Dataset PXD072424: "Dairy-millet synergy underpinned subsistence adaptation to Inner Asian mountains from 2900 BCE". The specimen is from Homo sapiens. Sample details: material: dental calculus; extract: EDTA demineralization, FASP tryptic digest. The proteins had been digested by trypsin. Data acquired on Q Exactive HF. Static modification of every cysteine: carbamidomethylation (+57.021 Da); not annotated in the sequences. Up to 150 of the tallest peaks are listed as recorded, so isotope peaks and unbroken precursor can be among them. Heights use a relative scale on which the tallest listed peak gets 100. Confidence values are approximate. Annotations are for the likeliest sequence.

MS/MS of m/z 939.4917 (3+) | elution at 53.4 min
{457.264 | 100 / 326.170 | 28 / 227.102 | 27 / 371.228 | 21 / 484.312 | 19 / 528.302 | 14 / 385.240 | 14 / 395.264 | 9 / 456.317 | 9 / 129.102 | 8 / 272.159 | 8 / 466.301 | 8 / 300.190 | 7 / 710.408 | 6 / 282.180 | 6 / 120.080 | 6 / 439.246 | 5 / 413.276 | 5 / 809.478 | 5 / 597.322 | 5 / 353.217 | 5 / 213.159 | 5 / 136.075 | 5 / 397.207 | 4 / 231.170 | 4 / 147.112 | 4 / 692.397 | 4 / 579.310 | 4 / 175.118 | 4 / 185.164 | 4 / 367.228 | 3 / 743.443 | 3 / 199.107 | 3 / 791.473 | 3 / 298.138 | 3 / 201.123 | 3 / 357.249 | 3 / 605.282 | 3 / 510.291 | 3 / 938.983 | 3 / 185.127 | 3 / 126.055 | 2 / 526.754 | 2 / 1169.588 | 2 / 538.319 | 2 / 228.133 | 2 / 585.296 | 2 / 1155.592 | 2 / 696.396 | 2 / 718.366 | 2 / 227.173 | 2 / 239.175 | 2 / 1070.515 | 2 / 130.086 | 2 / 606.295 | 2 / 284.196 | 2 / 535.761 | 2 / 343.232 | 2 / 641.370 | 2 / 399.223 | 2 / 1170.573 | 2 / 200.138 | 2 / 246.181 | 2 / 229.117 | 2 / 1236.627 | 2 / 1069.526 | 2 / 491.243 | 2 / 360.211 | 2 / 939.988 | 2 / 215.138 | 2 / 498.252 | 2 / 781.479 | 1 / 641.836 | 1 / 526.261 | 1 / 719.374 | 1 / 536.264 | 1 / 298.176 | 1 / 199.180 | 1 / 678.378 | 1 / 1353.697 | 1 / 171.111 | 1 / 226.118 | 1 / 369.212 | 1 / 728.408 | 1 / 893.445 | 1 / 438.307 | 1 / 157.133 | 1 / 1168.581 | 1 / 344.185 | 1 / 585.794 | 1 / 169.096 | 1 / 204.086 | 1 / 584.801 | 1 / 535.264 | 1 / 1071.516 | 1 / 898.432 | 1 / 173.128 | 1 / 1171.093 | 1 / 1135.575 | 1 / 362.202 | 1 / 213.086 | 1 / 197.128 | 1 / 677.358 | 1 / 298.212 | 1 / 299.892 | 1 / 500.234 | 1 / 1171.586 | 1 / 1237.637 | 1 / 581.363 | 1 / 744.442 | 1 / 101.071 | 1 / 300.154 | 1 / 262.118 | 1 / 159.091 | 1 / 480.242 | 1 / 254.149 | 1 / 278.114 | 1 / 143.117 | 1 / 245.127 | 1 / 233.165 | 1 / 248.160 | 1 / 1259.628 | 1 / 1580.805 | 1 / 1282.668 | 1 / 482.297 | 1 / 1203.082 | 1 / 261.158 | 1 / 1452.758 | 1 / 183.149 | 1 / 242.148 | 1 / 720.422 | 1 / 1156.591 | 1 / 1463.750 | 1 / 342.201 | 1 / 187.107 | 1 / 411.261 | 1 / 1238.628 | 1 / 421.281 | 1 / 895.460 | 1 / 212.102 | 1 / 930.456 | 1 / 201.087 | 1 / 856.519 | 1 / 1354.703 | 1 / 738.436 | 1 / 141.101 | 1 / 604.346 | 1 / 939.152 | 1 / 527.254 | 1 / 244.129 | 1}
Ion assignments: 129.102 y1-H2O, 147.112 y1, 526.754 b10-H2O²⁺, 1169.588 b11, 585.296 b11²⁺, 718.366 b14-NH3²⁺, 1070.515 b10, 130.086 y1-NH3, 535.761 b10²⁺, 246.181 y2, 1236.627 y10, 491.243 b9-H2O²⁺, 641.836 b12²⁺, 536.264 b10²⁺ 13C, 1353.697 b13, 893.445 y7, 585.794 b11²⁺ 13C, 169.096 b2-H2O, 1071.516 b10 13C, 898.432 b8, 173.128 y3²⁺, 1171.093 b21²⁺, 1135.575 y9, 677.358 b13²⁺, 500.234 b9²⁺, 1171.586 b21²⁺ 13C, 1237.637 y10 13C, 101.071 immonium Q, 1580.805 b15, 1282.668 b12, 1452.758 b14, 1463.750 y12, 187.107 b2, 1354.703 b13 13C, 527.254 b10-H2O²⁺ 13C
Proposed sequence: SVRPN(deam)DEVTAVLAVQTELKECMVVK
How sure: 75%
Precursor neutral mass: 2815.453 Da